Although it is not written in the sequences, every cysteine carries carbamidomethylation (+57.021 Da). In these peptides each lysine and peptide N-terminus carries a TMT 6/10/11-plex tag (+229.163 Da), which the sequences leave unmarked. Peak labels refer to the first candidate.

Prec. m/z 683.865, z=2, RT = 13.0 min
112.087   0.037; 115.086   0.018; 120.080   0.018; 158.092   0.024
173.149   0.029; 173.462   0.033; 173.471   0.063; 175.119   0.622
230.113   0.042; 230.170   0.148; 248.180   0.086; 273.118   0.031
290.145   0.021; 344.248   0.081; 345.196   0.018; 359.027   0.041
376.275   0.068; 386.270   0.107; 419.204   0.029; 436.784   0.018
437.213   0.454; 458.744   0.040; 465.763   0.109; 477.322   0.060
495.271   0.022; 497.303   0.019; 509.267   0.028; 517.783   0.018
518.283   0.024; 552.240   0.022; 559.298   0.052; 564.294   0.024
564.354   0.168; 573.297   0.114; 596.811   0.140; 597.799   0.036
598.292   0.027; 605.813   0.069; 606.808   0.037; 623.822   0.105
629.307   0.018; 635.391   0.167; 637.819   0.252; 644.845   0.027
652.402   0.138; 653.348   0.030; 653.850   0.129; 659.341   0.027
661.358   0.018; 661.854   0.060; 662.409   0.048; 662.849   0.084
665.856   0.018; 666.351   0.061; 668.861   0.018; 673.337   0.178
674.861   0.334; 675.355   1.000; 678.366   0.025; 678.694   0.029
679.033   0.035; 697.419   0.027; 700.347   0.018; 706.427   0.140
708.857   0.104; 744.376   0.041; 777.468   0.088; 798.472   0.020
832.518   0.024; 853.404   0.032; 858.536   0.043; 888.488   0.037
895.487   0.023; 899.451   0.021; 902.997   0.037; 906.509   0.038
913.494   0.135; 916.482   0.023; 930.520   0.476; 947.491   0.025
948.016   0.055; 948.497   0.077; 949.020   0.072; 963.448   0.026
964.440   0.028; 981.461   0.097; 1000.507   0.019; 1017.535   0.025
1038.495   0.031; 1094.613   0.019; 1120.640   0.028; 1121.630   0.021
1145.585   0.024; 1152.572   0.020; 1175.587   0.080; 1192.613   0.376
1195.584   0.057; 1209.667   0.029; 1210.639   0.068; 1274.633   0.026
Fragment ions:
y(1) +R: 175.119
y(2) +D: 290.145
y(3) +F: 437.213
y(4) +D: 552.240
y(7) +SLT: 853.404
y(8) +Q: 981.461
b(1) +R: 386.270
b(6): 930.520
b(6)(2+): 465.763
b(8) +FD: 1192.613
b(8)(2+): 596.811
y(1)-NH3: 158.092
y(2)-NH3: 273.118
y(3)-H2O: 419.204
y(8)-H2O: 963.448
y(8)-NH3: 964.440
b(2)-NH3: 497.303
b(4)-NH3: 697.419
b(5)-NH3: 798.472
b(6)-NH3: 913.494
b(8)-NH3: 1175.587
precursor-H2O(2+): 674.861
precursor-NH3(2+): 675.355
imm. R-NH3: 112.087
imm. F: 120.080
cleaved tag: 230.170
Best match: RQSLTDFDR, very strong, 99%
Matched intensity: 53% | Bond coverage: 6 of 8 | Species: Chaetomium thermophilum | Residues whose order the peaks leave open: S3-T5

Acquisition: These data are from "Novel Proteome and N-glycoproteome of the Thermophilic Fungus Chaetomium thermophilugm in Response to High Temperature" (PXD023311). Source organism: Thermochaetoides thermophila. Proteolysis was carried out with trypsin. Precursors were fragmented using HCD; instrument: Q Exactive Plus.